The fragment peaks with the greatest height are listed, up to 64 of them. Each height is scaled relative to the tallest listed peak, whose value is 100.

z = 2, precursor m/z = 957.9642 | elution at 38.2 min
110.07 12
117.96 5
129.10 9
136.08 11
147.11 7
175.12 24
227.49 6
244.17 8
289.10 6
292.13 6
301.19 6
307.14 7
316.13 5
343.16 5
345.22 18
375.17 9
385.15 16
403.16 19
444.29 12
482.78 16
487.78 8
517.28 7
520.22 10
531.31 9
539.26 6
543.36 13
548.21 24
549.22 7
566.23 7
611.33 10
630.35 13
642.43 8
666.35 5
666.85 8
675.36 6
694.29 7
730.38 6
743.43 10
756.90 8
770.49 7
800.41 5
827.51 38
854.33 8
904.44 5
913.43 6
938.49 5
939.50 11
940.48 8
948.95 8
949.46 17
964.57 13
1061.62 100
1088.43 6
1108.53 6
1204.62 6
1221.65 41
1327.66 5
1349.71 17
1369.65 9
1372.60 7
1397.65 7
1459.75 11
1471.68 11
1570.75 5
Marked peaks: 175.12 -> y1 +R; 345.22 -> y3 +AV; 444.29 -> y4 +V; 543.36 -> y5 +V; 642.43 -> y6 +V; 770.49 -> y7 +Q; 827.51 -> y8 +G; 964.57 -> y9 +H; 482.78 -> y9²⁺; 1061.62 -> y10 +P; 531.31 -> y10²⁺; 1221.65 -> y11 +C(+57.02); 611.33 -> y11²⁺; 1349.71 -> y12 +Q; 675.36 -> y12²⁺; 756.90 -> y13²⁺ +Y; 800.41 -> y14²⁺ +S; 316.13 -> b3 +(-17.03)-QGF; 403.16 -> b4 +S; 566.23 -> b5 +Y; 694.29 -> b6 +Q; 854.33 -> b7 +C(+57.02); 1088.43 -> b9 +PH; 1372.60 -> b12 +GQV; 1204.62 -> y11-NH3; 666.85 -> y12-NH3²⁺; 385.15 -> b4-H2O; 548.21 -> b5-H2O; 375.17 -> a4; 948.95 -> precursor-H2O²⁺; 949.46 -> precursor-NH3²⁺; 289.10 -> int. QC(+57.02); 292.13 -> int. YQ; 110.07 -> imm. H; 136.08 -> imm. Y
Shortlist: {"(-17.03)-QGFSYQC(+57.02)PHGQVVVAVR": "99%"}
Modified residues: cyclisation to pyroglutamate on the N-terminus and carbamidomethylation on C7; Formula: C85H127N25O24S; Calculated mass: 1913.9207 Da; Explained intensity: 71%; Backbone bonds with an ion: 13 of 16; Protein: Dermatopontin (DPT, P19427); Residues: 44-60; Species: Bos taurus; Measured neutral mass: 1913.914 Da; Residues the ladder does not order: Q1-F3, A15-V16

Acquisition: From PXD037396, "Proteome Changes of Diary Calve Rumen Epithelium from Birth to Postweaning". In terms of species, the sample is from Bos taurus. Peptides were produced with trypsin as the protease. For these measurements the instrument was Q Exactive HF and fragmentation was done by HCD.